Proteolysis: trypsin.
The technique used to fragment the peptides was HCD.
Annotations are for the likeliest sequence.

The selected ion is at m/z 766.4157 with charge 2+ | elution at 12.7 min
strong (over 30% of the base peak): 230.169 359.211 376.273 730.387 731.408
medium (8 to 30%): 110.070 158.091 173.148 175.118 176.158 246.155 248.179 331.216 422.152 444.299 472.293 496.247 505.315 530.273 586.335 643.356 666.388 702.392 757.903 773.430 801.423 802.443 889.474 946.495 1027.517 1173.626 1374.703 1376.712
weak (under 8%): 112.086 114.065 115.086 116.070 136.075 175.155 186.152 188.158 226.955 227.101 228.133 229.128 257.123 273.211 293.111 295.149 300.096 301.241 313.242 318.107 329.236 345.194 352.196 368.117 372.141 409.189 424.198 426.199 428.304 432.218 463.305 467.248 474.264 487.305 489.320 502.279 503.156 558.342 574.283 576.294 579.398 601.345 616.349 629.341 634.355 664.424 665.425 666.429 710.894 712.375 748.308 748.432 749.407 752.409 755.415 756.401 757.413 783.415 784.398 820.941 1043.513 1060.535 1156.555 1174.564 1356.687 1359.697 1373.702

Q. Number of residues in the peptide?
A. Residue count: 10.

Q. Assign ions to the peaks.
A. {"376.27": "y1 +K[+229.1629]", "505.32": "y2 +E", "634.36": "y3 +E", "731.41": "y4 +P", "802.44": "y5 +A", "889.47": "y6 +S", "946.50": "y7 +G", "1060.54": "y8 +N", "1173.63": "y9 +L", "359.21": "b1 +[+229.1629]-E", "472.29": "b2 +L", "586.34": "b3 +N", "643.36": "b4 +G", "730.39": "b5 +S", "801.42": "b6 +A", "1027.52": "b8 +PE", "1156.56": "b9 +E", "487.31": "y2-H2O", "616.35": "y3-H2O", "1043.51": "y8-NH3", "712.38": "b5-H2O", "783.42": "b6-H2O", "784.40": "b6-NH3", "331.22": "a1", "444.30": "a2", "558.34": "a3", "702.39": "a5", "773.43": "a6", "757.41": "precursor-H2O++", "757.90": "precursor-NH3++", "227.10": "int(PE)", "228.13": "int(LN)", "230.17": "whole tag"}

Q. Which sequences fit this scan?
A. [+229.1629]-ELNGSAPEEK[+229.1629] - 99%

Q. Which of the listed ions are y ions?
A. y1, y2, y3, y4, y5, y6, y7, y8 and y9.

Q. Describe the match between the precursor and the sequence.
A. Compared with the calculated m/z (766.4220), the error amounts to -8.3 ppm.

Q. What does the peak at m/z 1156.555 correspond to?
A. m/z 1156.555, ion b9, the first 9 residues (ELNGSAPEE), charge 1+.